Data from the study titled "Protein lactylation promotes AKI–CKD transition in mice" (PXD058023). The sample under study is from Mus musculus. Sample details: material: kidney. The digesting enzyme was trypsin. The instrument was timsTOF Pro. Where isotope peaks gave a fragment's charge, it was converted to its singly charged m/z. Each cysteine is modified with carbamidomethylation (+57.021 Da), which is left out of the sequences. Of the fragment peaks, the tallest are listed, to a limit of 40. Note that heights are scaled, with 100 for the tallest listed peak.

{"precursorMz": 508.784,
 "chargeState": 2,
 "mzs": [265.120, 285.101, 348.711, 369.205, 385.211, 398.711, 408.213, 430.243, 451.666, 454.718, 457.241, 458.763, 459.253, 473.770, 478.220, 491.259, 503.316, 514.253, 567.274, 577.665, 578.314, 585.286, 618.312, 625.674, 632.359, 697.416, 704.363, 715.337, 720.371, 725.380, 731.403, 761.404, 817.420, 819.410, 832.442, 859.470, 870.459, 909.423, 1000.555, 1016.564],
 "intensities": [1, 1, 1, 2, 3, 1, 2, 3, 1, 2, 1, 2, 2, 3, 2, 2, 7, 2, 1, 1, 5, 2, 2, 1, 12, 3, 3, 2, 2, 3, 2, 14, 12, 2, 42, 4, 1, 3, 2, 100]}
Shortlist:
1) ALAEEAAK[hydroxyisobutyryl]K [0.75]
2) ALAEEAAKK[hydroxyisobutyryl] [0.10]
Organism: Mus musculus
Measured neutral mass: 1015.553 Da
Labelled peaks (top candidate): 503.316 [y(4)]; 632.359 [y(5)]; 761.404 [y(6)]; 832.442 [y(7)]; 385.211 [b(4)]; 514.253 [b(5)]; 585.286 [b(6)]; 870.459 [b(8)]; 408.213 [y(7)-NH3++]; 567.274 [b(6)-H2O]; 1016.564 [prec]